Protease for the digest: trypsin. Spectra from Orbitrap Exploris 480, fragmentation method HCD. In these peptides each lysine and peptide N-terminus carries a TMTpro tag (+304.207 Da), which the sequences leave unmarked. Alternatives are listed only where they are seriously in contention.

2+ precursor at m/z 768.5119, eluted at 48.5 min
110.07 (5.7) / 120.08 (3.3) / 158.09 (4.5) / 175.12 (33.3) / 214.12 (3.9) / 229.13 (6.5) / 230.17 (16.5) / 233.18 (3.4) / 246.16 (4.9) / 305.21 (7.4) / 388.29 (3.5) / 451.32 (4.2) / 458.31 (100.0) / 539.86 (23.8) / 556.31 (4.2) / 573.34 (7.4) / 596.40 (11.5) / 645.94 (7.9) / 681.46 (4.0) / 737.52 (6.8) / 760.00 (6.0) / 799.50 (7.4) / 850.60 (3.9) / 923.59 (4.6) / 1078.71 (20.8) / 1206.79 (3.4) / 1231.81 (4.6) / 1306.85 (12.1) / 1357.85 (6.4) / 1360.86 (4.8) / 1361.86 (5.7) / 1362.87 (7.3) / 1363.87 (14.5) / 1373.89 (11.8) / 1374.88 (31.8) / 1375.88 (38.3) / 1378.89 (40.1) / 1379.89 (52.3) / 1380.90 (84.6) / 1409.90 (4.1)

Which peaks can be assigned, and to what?
| m/z | ion |
|---|---|
| 158.09 | y1-NH3 |
| 175.12 | y1 |
| 229.13 | y2-NH3 |
| 246.16 | y2 |
| 305.21 | whole tag |
| 458.31 | y4 |
| 539.86 | b4++ |
| 556.31 | y5-NH3 |
| 573.34 | y5 |
| 596.40 | b5++ |
| 645.94 | b6++ |
| 681.46 | b7++ |
| 737.52 | b1 |
| 760.00 | parent-NH3++ |
| 799.50 | y7 |
| 850.60 | b2 |
| 1078.71 | b4 |

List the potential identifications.
* KLLDIVAR (0.99)

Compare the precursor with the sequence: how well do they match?
The deviation from the calculated m/z of 768.5101 is +2.4 ppm.

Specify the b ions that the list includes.
b1, b2, b4, b5, b6 and b7.